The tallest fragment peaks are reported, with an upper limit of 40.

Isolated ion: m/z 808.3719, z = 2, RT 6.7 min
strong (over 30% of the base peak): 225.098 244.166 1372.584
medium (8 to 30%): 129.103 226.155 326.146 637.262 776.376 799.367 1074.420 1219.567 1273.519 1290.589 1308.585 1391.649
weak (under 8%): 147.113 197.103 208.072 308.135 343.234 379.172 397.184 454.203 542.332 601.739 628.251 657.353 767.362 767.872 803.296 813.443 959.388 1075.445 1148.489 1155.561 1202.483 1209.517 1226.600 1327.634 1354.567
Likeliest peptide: SHTAGSM(ox)DGVDQAVPK
Certainty: almost certain, 99%
Lower-ranked matches: nothing close
Mods: oxidation on M7
Formula: C65H106N20O26S
Backbone bonds with an ion: 11 of 15
Neutral mass: 1614.729 Da
Order not fixed by the main ion series: S1-H2, S6-D8, G9-V10
Annotated peaks: 147.113 y1, 244.166 y2, 343.234 y3, 542.332 y5, 657.353 y6, 813.443 y8, 1219.567 y12, 1290.589 y13, 1391.649 y14, 225.098 b2, 326.146 b3, 397.184 b4, 454.203 b5, 803.296 b8, 959.388 b10, 1074.420 b11, 1202.483 b12, 601.739 b12 2+, 1273.519 b13, 637.262 b13 2+, 1372.584 b14, 129.103 y1-H2O, 226.155 y2-H2O, 1155.561 y12-CH4SO, 1226.600 y13-CH4SO, 308.135 b3-H2O, 379.172 b4-H2O, 1209.517 b13-CH4SO, 628.251 b13-H2O 2+, 1308.585 b14-CH4SO, 1354.567 b14-H2O, 197.103 a2, 776.376 p-CH4SO 2+, 799.367 p-H2O 2+

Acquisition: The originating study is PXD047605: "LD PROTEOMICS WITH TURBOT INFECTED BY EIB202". Sampled organism(s): Scophthalmus maximus. Sample details: material: liver lipid droplets; time: 48 hours post-injection; treatment: PBS injection (control). The digestion used trypsin. Instrument = Q Exactive HF; fragmentation = HCD.